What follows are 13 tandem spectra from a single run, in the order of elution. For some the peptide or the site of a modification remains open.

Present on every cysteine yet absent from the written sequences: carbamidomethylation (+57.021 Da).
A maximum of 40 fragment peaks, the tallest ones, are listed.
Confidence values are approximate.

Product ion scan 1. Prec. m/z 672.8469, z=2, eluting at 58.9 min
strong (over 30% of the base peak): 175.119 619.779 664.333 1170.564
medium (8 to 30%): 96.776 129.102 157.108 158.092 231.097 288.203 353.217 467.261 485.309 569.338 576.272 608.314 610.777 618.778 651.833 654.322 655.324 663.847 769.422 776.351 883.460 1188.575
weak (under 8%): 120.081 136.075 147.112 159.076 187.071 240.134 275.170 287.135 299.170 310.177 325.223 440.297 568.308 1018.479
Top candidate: RAVLEAENSAER
Estimated confidence: 99%
Peaks accounted for: y1-H2O at 157.108, y1-NH3 at 158.092, int(SA) at 159.076, y1 at 175.119, y2-NH3 at 287.135, b4 at 440.297, b5 at 569.338, y5 at 576.272, parent-NH3++ at 664.333, b7 at 769.422, y7 at 776.351, b8 at 883.460, y9 at 1018.479, b11 at 1170.564, y11 at 1188.575

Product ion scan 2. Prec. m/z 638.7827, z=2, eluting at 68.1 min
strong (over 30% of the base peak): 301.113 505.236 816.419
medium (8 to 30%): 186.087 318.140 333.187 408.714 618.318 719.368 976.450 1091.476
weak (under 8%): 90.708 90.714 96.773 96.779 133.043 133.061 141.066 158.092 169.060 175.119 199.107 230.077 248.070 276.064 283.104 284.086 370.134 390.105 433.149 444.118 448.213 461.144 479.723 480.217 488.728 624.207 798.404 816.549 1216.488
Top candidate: ANDCPTIGDSAR
Estimated confidence: 99%
Peaks accounted for: imm C(cam) at 133.043, a2 at 158.092, b2-NH3 at 169.060, y1 at 175.119, b2 at 186.087, int(PT) at 199.107, int(ND) at 230.077, int(DC-CO) at 248.070, int(DC) at 276.064, b3-H2O at 283.104, b3-NH3 at 284.086, b3 at 301.113, y3 at 333.187, int(NDC) at 390.105, y8++ at 408.714, a4 at 433.149, b4-NH3 at 444.118, y4 at 448.213, b4 at 461.144, y9-H2O++ at 479.723, y9-NH3++ at 480.217, y9++ at 488.728, y5 at 505.236, y6 at 618.318, y7 at 719.368, y8-H2O at 798.404, y8 at 816.419, y9 at 976.450, y10 at 1091.476

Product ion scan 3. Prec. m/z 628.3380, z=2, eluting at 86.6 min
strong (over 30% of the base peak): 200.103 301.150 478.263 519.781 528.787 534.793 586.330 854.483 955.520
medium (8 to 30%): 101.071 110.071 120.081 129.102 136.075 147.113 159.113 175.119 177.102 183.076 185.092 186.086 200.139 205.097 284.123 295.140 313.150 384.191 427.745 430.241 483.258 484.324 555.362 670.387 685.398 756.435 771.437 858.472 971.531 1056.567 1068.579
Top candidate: AQTPSTDAPVIR
Estimated confidence: 99%
Peaks accounted for: imm Q at 101.071, y1 at 175.119, b2-NH3 at 183.076, int(PS) at 185.092, b2 at 200.103, b3-NH3 at 284.123, b3 at 301.150, y9++ at 478.263, y4 at 484.324, y10-H2O++ at 519.781, y10++ at 528.787, y5 at 555.362, y6 at 670.387, y7 at 771.437, y8 at 858.472, y9 at 955.520, y10 at 1056.567

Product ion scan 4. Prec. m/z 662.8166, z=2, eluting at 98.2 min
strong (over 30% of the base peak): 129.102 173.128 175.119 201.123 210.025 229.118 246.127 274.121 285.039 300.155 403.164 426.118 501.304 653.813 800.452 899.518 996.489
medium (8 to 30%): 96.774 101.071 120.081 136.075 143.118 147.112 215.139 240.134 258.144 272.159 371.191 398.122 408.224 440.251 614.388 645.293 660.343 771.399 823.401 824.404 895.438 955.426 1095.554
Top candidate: QQIEQAYAMSR
Estimated confidence: 55%
Peaks accounted for: a1 at 101.071, imm Y at 136.075, y1 at 175.119, parent-H2O++ at 653.813, y8 at 955.426

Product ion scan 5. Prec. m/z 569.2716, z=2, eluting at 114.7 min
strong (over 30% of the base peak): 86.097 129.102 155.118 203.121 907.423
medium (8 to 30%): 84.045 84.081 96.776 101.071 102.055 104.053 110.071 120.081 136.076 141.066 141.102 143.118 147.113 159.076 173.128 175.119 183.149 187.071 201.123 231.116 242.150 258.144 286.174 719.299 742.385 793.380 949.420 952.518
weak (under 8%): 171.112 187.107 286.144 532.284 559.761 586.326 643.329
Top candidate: VMNADRFDVA
Estimated confidence: 90%
Peaks accounted for: imm M at 104.053, imm F at 120.081, y2-H2O at 171.112, a2 at 203.121, b2 at 231.116, y3-H2O at 286.144, y7 at 793.380, y8 at 907.423, b8 at 949.420

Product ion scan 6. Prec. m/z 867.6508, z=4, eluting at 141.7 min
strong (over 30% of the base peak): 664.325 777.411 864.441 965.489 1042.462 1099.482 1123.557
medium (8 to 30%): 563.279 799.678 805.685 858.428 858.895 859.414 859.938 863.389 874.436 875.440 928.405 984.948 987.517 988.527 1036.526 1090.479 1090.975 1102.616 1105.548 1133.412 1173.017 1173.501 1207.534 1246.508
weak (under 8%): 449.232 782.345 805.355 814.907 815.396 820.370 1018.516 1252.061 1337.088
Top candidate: DTGNSVQLEDRHTDATDIDNFSATSITNNSTK
Estimated confidence: 90%
Peaks accounted for: y4 at 449.232, y5 at 563.279, y6 at 664.325, y7 at 777.411, b21+++ at 782.345, b8 at 815.396, b15++ at 820.370, parent-NH3++++ at 863.389, y8 at 864.441, b17++ at 928.405, y9 at 965.489, b18++ at 984.948, y10-H2O at 1018.516, y10 at 1036.526, b19++ at 1042.462, b20-H2O++ at 1090.479, b20-NH3++ at 1090.975, b20++ at 1099.482, y11-H2O at 1105.548, y11 at 1123.557, b21++ at 1173.017, b22-H2O++ at 1207.534, b23++ at 1252.061, b25-H2O++ at 1337.088

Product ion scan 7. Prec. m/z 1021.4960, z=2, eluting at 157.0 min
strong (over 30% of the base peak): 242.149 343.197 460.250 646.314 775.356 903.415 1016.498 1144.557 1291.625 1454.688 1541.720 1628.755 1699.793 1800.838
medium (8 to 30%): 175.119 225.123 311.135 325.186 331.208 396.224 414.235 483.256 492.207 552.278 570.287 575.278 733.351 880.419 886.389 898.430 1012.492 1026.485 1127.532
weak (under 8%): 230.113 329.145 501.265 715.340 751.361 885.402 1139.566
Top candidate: LQTASSYFQLQEADEGVR
Estimated confidence: 99%
Peaks accounted for: y1 at 175.119, b2-NH3 at 225.123, int(QT) at 230.113, b2 at 242.149, int(QEA-H2O) at 311.135, b3-H2O at 325.186, int(QEA) at 329.145, y3 at 331.208, b3 at 343.197, b4-H2O at 396.224, b4 at 414.235, y4 at 460.250, b5-H2O at 483.256, b5 at 501.265, int(YFQL) at 552.278, b6-H2O at 570.287, y5 at 575.278, y6 at 646.314, b7-H2O at 733.351, b7 at 751.361, y7 at 775.356, b8-H2O at 880.419, y8-H2O at 885.402, y8-NH3 at 886.389, b8 at 898.430, y8 at 903.415, parent-H2O++ at 1012.492, y9 at 1016.498, b9 at 1026.485, y10-NH3 at 1127.532, b10 at 1139.566, y10 at 1144.557, y11 at 1291.625, y12 at 1454.688, y13 at 1541.720, y14 at 1628.755, y15 at 1699.793, y16 at 1800.838

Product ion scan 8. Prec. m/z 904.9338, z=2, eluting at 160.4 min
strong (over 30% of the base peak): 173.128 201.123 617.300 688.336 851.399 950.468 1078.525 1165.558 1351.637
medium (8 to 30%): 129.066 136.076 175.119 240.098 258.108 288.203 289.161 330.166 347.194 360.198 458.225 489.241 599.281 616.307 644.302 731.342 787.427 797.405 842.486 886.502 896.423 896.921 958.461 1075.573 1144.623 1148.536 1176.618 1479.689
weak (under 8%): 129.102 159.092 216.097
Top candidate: SLEQWSQVYAQEANR
Estimated confidence: 99%
Peaks accounted for: imm Y at 136.076, imm W at 159.092, a2 at 173.128, y1 at 175.119, b2 at 201.123, int(SQ) at 216.097, int(EQ-H2O) at 240.098, int(EQ) at 258.108, y2 at 289.161, b3 at 330.166, y3 at 360.198, b4 at 458.225, y4 at 489.241, a5 at 616.307, y5 at 617.300, b5 at 644.302, y6 at 688.336, b6 at 731.342, y7 at 851.399, parent-NH3++ at 896.423, parent-NH3++ isotope at 896.921, y8 at 950.468, b8 at 958.461, y9 at 1078.525, y10-NH3 at 1148.536, y10 at 1165.558, y11 at 1351.637, y12 at 1479.689

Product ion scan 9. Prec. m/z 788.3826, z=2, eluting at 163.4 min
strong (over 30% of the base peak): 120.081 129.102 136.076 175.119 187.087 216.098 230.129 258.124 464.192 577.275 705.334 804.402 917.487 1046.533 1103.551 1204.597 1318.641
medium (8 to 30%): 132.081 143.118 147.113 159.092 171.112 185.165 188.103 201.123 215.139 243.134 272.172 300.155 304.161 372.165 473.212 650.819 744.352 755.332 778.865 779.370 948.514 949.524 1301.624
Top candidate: AWNTGELVQLCER
Estimated confidence: 99%
Peaks accounted for: imm W at 159.092, y1 at 175.119, int(NT-CO) at 188.103, int(EL-CO) at 215.139, int(NT) at 216.098, a2 at 230.129, int(EL) at 243.134, b2 at 258.124, int(GEL) at 300.155, y2 at 304.161, b3 at 372.165, y3 at 464.192, b4 at 473.212, y4 at 577.275, y11-H2O++ at 650.819, y5 at 705.334, y12-NH3++ at 744.352, b7-NH3 at 755.332, parent-H2O++ at 779.370, y6 at 804.402, y7 at 917.487, y8 at 1046.533, y9 at 1103.551, y10 at 1204.597, y11-NH3 at 1301.624, y11 at 1318.641

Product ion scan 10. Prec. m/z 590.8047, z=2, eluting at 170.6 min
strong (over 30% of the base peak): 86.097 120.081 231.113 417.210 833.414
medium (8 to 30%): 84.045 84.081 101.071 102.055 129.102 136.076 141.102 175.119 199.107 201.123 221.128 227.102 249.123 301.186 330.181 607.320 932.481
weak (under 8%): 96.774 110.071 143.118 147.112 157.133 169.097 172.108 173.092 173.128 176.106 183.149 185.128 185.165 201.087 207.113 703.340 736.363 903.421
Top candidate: FTVPEFIGDR
Estimated confidence: 99%
Peaks accounted for: imm E-H2O at 84.045, imm L/I at 86.097, imm E at 102.055, imm F at 120.081, int(TV-CO) at 173.128, y1 at 175.119, int(PE-CO) at 199.107, int(TV) at 201.123, a2 at 221.128, int(PE) at 227.102, b2-H2O at 231.113, b2 at 249.123, b3-H2O at 330.181, y7++ at 417.210, y5 at 607.320, b6-H2O at 703.340, y6 at 736.363, y7 at 833.414, y8 at 932.481

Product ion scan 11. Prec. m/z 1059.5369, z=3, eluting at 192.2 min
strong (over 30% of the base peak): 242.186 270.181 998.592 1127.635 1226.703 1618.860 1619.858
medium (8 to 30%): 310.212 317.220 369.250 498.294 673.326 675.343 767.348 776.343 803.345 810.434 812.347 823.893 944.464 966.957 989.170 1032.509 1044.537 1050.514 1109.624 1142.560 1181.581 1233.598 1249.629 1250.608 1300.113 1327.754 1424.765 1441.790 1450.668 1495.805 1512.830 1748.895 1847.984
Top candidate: LTLPM[+15.9949]SGTGSAAM[+15.9949]EATLANTVEPGDTVLVAVK
Estimated confidence: 90%
Peaks accounted for: int(VAV) at 270.181, b3-H2O at 310.212, y3 at 317.220, b9-CH4SO at 810.434, y10 at 998.592, b11 at 1032.509, y11-H2O at 1109.624, y11 at 1127.635, y12 at 1226.703, y13 at 1327.754, y14-NH3 at 1424.765, y14 at 1441.790, b15 at 1450.668, y15-NH3 at 1495.805, y15 at 1512.830

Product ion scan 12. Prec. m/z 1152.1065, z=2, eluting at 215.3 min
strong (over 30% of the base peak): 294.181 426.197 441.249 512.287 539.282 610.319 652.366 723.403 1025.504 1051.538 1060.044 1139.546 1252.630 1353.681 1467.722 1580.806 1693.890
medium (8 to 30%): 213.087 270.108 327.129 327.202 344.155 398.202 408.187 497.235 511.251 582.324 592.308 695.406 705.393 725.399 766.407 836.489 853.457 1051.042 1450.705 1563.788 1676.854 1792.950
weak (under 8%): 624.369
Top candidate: ALPDGGVIINTLNGDQNVAFFK
Estimated confidence: 99%
Peaks accounted for: int(PD) at 213.087, int(PDG) at 270.108, y2 at 294.181, int(PDGG) at 327.129, int(GGVI) at 327.202, int(PDGGV) at 426.197, y3 at 441.249, b6 at 511.251, y4 at 512.287, int(PDGGVI) at 539.282, a7 at 582.324, b7-H2O at 592.308, b7 at 610.319, a8 at 695.406, b8-H2O at 705.393, b8 at 723.403, y6 at 725.399, b9 at 836.489, y7 at 853.457, y9 at 1025.504, y20-H2O++ at 1051.042, y20-NH3++ at 1051.538, y20++ at 1060.044, y10 at 1139.546, y11 at 1252.630, y12 at 1353.681, y13-NH3 at 1450.705, y13 at 1467.722, y14-NH3 at 1563.788, y14 at 1580.806, y15-NH3 at 1676.854, y15 at 1693.890, y16 at 1792.950

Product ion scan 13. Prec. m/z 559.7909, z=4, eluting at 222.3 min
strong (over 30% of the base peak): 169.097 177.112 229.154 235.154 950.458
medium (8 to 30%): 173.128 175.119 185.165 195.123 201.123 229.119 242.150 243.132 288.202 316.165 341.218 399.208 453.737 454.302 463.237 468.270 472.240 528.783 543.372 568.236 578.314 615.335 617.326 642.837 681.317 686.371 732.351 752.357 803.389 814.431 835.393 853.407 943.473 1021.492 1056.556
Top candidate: VDHDTLATVEVIEQAFGHVR
Estimated confidence: 99%
Peaks accounted for: y1 at 175.119, y7-NH3++ at 399.208, y8-H2O++ at 463.237, y4 at 468.270, y8++ at 472.240, y9++ at 528.783, b5 at 568.236, y10++ at 578.314, y5 at 615.335, y11++ at 642.837, b6 at 681.317, y6 at 686.371, b7 at 752.357, y7 at 814.431, b8-H2O at 835.393, b8 at 853.407, y8 at 943.473, y9 at 1056.556

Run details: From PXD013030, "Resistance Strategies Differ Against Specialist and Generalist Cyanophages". Sample details: organism: Synechococcus; treatment: cyanophage infection. Proteins were cut into peptides with trypsin. MS2 spectra: HCD, acquired on Q Exactive.